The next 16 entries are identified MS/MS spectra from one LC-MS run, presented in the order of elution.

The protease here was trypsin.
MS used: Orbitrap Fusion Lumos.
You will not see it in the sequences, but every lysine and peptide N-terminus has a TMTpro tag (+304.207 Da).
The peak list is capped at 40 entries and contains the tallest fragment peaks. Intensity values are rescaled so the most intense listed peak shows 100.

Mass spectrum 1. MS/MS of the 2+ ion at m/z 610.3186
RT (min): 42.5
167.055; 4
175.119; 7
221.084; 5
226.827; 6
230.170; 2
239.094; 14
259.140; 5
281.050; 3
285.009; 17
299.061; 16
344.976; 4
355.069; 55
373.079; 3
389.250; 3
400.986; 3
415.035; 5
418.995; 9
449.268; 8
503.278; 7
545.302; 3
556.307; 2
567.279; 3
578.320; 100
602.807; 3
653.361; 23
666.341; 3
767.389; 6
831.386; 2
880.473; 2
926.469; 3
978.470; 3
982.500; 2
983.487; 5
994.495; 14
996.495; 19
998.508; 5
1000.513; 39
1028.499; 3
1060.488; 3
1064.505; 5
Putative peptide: M[+15.9949]DYTLTR - very likely
Assignments: 175.119 (y(1)) | 259.140 (y(2)-NH3) | 389.250 (y(3)) | 503.278 (b(2)-CH4SO) | 567.279 (b(2)) | 578.320 (prec-CH4SO++) | 653.361 (y(5)) | 666.341 (b(3)-CH4SO) | 767.389 (b(4)-CH4SO) | 831.386 (b(4)) | 880.473 (b(5)-CH4SO)

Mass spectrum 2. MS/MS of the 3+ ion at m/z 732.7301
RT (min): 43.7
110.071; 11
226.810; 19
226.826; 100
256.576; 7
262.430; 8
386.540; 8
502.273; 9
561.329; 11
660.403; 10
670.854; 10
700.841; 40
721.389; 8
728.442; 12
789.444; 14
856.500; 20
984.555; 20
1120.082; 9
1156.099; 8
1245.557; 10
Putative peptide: GQAVEQGTHQQLLAAQGR - very likely
Assignments: 110.071 (immonium H) | 502.273 (y(5)) | 561.329 (b(3)) | 660.403 (b(4)) | 670.854 (b(10)++) | 728.442 (y(7)) | 789.444 (b(5)) | 856.500 (y(8)) | 984.555 (y(9))

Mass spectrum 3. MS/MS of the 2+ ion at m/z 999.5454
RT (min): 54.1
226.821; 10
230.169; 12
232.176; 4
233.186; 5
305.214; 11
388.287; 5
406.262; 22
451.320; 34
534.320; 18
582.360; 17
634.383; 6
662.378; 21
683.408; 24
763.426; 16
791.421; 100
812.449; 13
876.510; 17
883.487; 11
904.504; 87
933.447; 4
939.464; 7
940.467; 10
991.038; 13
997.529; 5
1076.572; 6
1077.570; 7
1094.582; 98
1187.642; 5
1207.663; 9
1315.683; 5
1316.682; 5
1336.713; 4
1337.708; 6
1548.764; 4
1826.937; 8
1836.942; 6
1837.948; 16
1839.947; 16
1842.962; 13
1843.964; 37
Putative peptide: TQQEIPNAETMK - near certain
Assignments: 305.214 (intact tag) | 406.262 (b(1)) | 451.320 (y(1)) | 534.320 (b(2)) | 582.360 (y(2)) | 634.383 (a(3)) | 662.378 (b(3)) | 683.408 (y(3)) | 763.426 (a(4)) | 791.421 (b(4)) | 812.449 (y(4)) | 876.510 (a(5)) | 883.487 (y(5)) | 904.504 (b(5)) | 991.038 (prec-NH3++) | 997.529 (y(6)) | 1076.572 (y(7)-H2O) | 1077.570 (y(7)-H2O 13C) | 1094.582 (y(7)) | 1207.663 (y(8)) | 1315.683 (b(9)) | 1316.682 (b(9) 13C) | 1336.713 (y(9)) | 1337.708 (y(9) 13C)

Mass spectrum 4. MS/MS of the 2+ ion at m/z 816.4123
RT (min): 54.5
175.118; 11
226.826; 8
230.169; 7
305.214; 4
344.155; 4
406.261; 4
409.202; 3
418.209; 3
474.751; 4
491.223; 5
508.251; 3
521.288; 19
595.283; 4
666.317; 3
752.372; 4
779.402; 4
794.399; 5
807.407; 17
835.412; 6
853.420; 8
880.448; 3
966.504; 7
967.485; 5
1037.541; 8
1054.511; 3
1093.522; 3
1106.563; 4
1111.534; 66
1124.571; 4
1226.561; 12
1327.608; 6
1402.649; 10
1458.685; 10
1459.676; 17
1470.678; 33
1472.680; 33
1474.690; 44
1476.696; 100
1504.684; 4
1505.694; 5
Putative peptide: TDGSSTLASFGER - near certain
Assignments: 175.118 (y(1)) | 305.214 (intact tag) | 344.155 (y(3)-NH3) | 406.261 (b(1)) | 491.223 (y(4)-NH3) | 508.251 (y(4)) | 521.288 (b(2)) | 595.283 (y(5)) | 666.317 (y(6)) | 752.372 (b(5)) | 779.402 (y(7)) | 807.407 (prec-H2O++) | 835.412 (b(6)-H2O) | 853.420 (b(6)) | 880.448 (y(8)) | 966.504 (b(7)) | 967.485 (y(9)) | 1037.541 (b(8)) | 1054.511 (y(10)) | 1093.522 (y(11)-H2O) | 1106.563 (b(9)-H2O) | 1111.534 (y(11)) | 1124.571 (b(9)) | 1226.561 (y(12))

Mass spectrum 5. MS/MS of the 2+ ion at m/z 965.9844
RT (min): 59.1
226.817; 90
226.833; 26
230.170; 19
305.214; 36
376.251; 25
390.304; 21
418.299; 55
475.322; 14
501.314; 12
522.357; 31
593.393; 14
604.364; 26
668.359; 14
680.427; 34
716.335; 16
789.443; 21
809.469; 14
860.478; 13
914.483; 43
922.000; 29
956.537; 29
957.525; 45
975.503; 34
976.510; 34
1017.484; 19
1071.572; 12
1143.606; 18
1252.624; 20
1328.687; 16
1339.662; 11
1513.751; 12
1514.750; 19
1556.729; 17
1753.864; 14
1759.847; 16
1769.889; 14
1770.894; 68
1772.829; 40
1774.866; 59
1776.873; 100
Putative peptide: AYEAYDFHEVVQR - very likely
Assignments: 305.214 (intact tag) | 376.251 (b(1)) | 501.314 (y(4)) | 668.359 (b(3)) | 914.483 (y(7)) | 1017.484 (b(6))

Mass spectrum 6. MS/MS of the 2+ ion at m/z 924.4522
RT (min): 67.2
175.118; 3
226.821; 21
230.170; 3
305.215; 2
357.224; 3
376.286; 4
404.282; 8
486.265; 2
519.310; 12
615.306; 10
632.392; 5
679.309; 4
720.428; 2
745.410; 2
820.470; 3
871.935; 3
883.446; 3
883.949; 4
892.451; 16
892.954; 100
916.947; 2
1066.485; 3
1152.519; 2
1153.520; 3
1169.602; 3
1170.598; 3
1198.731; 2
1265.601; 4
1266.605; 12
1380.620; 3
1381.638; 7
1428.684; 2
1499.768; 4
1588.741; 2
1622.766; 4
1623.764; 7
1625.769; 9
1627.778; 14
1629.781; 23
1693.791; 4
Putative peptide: VDLSTFSDEEVM[+15.9949]R - very likely
Assignments: 175.118 (y(1)) | 305.215 (intact tag) | 357.224 (y(3)-CH4SO) | 376.286 (a(1)) | 404.282 (b(1)) | 486.265 (y(4)-CH4SO) | 519.310 (b(2)) | 615.306 (y(5)-CH4SO) | 632.392 (b(3)) | 679.309 (y(5)) | 820.470 (b(5)) | 892.451 (prec-CH4SO++) | 1152.519 (y(10)-CH4SO) | 1169.602 (b(8)) | 1170.598 (b(8) 13C) | 1265.601 (y(11)-CH4SO) | 1380.620 (y(12)-CH4SO)

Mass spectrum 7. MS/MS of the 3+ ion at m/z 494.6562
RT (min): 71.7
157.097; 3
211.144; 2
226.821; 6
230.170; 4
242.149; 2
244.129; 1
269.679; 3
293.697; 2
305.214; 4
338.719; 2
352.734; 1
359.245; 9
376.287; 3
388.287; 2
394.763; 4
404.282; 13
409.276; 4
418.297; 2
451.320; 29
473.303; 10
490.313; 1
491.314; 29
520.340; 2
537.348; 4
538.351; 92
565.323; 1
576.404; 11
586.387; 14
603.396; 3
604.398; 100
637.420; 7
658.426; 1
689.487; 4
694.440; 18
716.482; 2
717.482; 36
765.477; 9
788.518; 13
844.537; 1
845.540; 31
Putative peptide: VSLIAGVSK - near certain
Assignments: 157.097 (internal GV) | 242.149 (internal IAG) | 244.129 (internal GVS) | 269.679 (y(2)++) | 305.214 (intact tag) | 338.719 (y(4)-H2O++) | 376.287 (a(1)) | 404.282 (b(1)) | 451.320 (y(1)) | 473.303 (b(2)-H2O) | 491.314 (b(2)) | 520.340 (y(2)-H2O) | 538.351 (y(2)) | 576.404 (a(3)) | 586.387 (b(3)-H2O) | 604.398 (b(3)) | 637.420 (y(3)) | 689.487 (a(4)) | 694.440 (y(4)) | 717.482 (b(4)) | 765.477 (y(5)) | 788.518 (b(5)) | 845.540 (b(6))

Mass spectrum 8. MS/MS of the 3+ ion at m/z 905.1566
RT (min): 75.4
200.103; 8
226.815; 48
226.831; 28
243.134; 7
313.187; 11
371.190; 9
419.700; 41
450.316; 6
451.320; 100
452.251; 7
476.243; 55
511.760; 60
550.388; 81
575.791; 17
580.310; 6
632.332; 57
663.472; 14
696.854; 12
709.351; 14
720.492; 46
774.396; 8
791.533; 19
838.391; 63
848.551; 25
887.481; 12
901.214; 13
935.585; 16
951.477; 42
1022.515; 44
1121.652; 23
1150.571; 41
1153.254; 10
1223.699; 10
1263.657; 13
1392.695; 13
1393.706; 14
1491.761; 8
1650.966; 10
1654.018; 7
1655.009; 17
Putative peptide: M[+15.9949]QEEIAQLEVTGESGAGLVK - near certain
Assignments: 200.103 (internal AQ) | 243.134 (internal EI) | 313.187 (internal IAQ) | 371.190 (internal QLE) | 451.320 (y(1)) | 452.251 (b(1)) | 550.388 (y(2)) | 580.310 (b(2)) | 663.472 (y(3)) | 709.351 (b(3)) | 720.492 (y(4)) | 774.396 (b(4)-CH4SO) | 791.533 (y(5)) | 838.391 (b(4)) | 848.551 (y(6)) | 887.481 (b(5)-CH4SO) | 935.585 (y(7)) | 951.477 (b(5)) | 1022.515 (b(6)) | 1121.652 (y(9)) | 1150.571 (b(7)) | 1263.657 (b(8)) | 1392.695 (b(9)) | 1393.706 (b(9) 13C) | 1491.761 (b(10))

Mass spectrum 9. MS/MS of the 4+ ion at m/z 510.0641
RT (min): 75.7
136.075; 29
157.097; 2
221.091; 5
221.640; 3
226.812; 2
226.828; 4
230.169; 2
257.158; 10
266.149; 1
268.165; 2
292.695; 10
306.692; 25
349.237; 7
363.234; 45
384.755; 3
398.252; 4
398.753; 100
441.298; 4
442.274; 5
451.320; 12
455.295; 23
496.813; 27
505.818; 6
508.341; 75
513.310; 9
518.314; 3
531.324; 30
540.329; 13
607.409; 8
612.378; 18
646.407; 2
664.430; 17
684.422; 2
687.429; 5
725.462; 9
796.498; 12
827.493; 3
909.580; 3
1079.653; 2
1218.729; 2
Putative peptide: HAVIALTSIYGVGK - near certain
Assignments: 136.075 (immonium Y) | 157.097 (internal GV) | 221.091 (internal YG) | 221.640 (b(1)++) | 257.158 (b(2)++) | 306.692 (b(3)++) | 363.234 (b(4)++) | 398.753 (b(5)++) | 442.274 (b(1)) | 451.320 (y(1)) | 455.295 (b(6)++) | 496.813 (b(7)-H2O++) | 505.818 (b(7)++) | 508.341 (y(2)) | 513.310 (b(2)) | 540.329 (b(8)-H2O++) | 607.409 (y(3)) | 612.378 (b(3)) | 664.430 (y(4)) | 725.462 (b(4)) | 796.498 (b(5)) | 827.493 (y(5)) | 909.580 (b(6)) | 1079.653 (b(8)-H2O)

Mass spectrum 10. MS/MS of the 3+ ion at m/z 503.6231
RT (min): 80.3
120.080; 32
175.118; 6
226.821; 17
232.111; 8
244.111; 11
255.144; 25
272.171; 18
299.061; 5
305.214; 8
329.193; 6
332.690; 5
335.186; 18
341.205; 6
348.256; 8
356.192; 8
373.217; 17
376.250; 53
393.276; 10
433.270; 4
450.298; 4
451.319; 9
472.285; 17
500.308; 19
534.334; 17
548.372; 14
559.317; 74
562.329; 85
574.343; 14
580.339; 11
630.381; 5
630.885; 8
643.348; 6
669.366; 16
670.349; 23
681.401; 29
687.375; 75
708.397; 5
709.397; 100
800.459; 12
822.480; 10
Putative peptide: AWFIQSVTPR - near certain
Assignments: 120.080 (immonium F) | 175.118 (y(1)) | 255.144 (y(2)-NH3) | 272.171 (y(2)) | 305.214 (intact tag) | 335.186 (y(6)-H2O++) | 348.256 (a(1)) | 356.192 (y(3)-NH3) | 373.217 (y(3)) | 376.250 (b(1)) | 472.285 (y(4)) | 534.334 (a(2)) | 559.317 (y(5)) | 562.329 (b(2)) | 669.366 (y(6)-H2O) | 670.349 (y(6)-NH3) | 681.401 (a(3)) | 687.375 (y(6)) | 709.397 (b(3)) | 800.459 (y(7)) | 822.480 (b(4))

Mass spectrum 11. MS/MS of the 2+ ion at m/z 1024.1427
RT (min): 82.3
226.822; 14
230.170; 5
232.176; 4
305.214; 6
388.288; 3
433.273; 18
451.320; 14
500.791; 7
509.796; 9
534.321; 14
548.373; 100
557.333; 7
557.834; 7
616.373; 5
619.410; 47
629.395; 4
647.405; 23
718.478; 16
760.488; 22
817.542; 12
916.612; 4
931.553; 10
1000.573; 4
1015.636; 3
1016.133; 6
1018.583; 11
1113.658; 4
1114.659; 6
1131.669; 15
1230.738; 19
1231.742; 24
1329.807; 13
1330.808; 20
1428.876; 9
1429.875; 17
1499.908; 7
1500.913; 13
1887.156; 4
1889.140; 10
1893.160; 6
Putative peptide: QTLLGNSLVVVAPK - near certain
Assignments: 305.214 (intact tag) | 433.273 (b(1)) | 451.320 (y(1)) | 534.321 (b(2)) | 548.373 (y(2)) | 619.410 (y(3)) | 629.395 (b(3)-H2O) | 647.405 (b(3)) | 718.478 (y(4)) | 760.488 (b(4)) | 817.542 (y(5)) | 916.612 (y(6)) | 931.553 (b(6)) | 1000.573 (b(7)-H2O) | 1015.636 (prec-NH3++) | 1016.133 (prec-NH3++ 13C) | 1018.583 (b(7)) | 1113.658 (b(8)-H2O) | 1131.669 (b(8)) | 1230.738 (b(9)) | 1231.742 (b(9) 13C) | 1329.807 (b(10)) | 1330.808 (b(10) 13C) | 1428.876 (b(11)) | 1499.908 (b(12))

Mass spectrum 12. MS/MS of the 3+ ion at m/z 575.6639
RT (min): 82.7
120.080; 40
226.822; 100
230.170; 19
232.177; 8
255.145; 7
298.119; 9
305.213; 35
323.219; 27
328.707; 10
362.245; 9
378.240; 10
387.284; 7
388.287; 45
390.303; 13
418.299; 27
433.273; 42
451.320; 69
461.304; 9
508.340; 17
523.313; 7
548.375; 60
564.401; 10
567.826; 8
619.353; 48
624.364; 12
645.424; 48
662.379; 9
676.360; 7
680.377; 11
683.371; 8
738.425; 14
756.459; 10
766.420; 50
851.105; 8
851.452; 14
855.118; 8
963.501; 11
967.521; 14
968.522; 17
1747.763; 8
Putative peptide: QWFWQPPK - near certain
Assignments: 120.080 (immonium F) | 305.213 (intact tag) | 323.219 (y(3)++) | 433.273 (b(1)) | 451.320 (y(1)) | 548.375 (y(2)) | 619.353 (b(2)) | 645.424 (y(3)) | 738.425 (a(3)) | 756.459 (y(4)-NH3) | 766.420 (b(3))

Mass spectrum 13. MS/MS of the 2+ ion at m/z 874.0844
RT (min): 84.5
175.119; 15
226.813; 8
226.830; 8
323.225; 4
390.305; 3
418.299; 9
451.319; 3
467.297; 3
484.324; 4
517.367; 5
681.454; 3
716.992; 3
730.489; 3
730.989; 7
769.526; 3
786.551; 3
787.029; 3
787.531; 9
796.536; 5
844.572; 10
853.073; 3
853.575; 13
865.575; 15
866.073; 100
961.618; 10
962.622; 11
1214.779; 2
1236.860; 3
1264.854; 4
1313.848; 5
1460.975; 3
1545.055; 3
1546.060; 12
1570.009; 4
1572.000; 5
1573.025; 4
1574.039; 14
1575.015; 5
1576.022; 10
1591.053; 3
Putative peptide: IVIRPLPGLPVIR - near certain
Assignments: 175.119 (y(1)) | 390.305 (a(1)) | 418.299 (b(1)) | 467.297 (y(4)-NH3) | 484.324 (y(4)) | 517.367 (b(2)) | 730.489 (b(11)++) | 769.526 (b(4)-NH3) | 786.551 (b(4)) | 787.029 (b(12)++) | 865.575 (prec-NH3++) | 961.618 (y(9)) | 962.622 (y(9) 13C)

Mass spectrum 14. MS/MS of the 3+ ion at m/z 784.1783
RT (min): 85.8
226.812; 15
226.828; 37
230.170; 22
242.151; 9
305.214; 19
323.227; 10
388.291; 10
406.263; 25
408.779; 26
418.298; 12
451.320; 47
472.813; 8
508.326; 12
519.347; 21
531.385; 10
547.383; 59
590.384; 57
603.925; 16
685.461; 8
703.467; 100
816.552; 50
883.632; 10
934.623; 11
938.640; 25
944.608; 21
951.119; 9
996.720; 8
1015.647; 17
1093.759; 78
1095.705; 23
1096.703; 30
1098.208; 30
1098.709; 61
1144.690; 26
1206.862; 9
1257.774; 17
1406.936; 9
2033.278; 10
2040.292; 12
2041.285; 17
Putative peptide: TLALLQAELPLKK - near certain
Assignments: 242.151 (internal LQ) | 305.214 (intact tag) | 406.263 (b(1)) | 451.320 (y(1)) | 519.347 (b(2)) | 547.383 (y(4)++) | 590.384 (b(3)) | 603.925 (y(5)++) | 685.461 (b(4)-H2O) | 703.467 (b(4)) | 816.552 (b(5)) | 944.608 (b(6)) | 1015.647 (b(7)) | 1093.759 (y(4)) | 1144.690 (b(8)) | 1257.774 (b(9)) | 1406.936 (y(7))

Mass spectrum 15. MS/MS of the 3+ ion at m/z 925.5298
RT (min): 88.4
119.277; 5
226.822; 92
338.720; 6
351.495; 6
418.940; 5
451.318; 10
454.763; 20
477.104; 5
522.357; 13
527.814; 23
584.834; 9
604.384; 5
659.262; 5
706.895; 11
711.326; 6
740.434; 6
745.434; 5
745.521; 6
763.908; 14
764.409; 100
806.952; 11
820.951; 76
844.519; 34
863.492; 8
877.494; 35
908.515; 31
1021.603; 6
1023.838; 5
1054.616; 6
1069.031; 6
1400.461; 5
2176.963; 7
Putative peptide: MKADNPFDLLLPAAM[+15.9949]AK - near certain
Assignments: 451.318 (y(1)) | 454.763 (y(6)++) | 522.357 (y(2)) | 527.814 (b(4)++) | 584.834 (b(5)++) | 706.895 (b(7)++) | 740.434 (y(4)) | 764.409 (b(8)++) | 820.951 (b(9)++) | 844.519 (y(6)-CH4SO) | 877.494 (b(10)++) | 908.515 (y(6)) | 1021.603 (y(7)) | 1054.616 (b(4))

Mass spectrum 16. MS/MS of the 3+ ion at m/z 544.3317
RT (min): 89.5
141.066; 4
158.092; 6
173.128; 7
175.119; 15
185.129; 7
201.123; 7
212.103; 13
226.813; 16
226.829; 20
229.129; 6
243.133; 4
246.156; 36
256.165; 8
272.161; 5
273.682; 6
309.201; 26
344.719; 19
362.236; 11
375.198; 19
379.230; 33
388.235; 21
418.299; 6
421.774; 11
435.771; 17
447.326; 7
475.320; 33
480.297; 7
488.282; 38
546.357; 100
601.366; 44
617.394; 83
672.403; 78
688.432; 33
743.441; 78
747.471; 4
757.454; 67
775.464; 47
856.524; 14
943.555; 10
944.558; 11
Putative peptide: GIAAASLAAILEAR - near certain
Assignments: 158.092 (y(1)-NH3) | 173.128 (internal SL-CO) | 175.119 (y(1)) | 185.129 (internal IA) | 201.123 (internal SL) | 229.129 (y(2)-NH3) | 243.133 (internal LE) | 246.156 (y(2)) | 256.165 (internal IAA) | 272.161 (internal ASL) | 362.236 (b(1)) | 375.198 (y(3)) | 447.326 (a(2)) | 475.320 (b(2)) | 488.282 (y(4)) | 546.357 (b(3)) | 601.366 (y(5)) | 617.394 (b(4)) | 672.403 (y(6)) | 688.432 (b(5)) | 743.441 (y(7)) | 747.471 (a(6)) | 757.454 (b(6)-H2O) | 775.464 (b(6)) | 856.524 (y(8)) | 943.555 (y(9)) | 944.558 (y(9) 13C)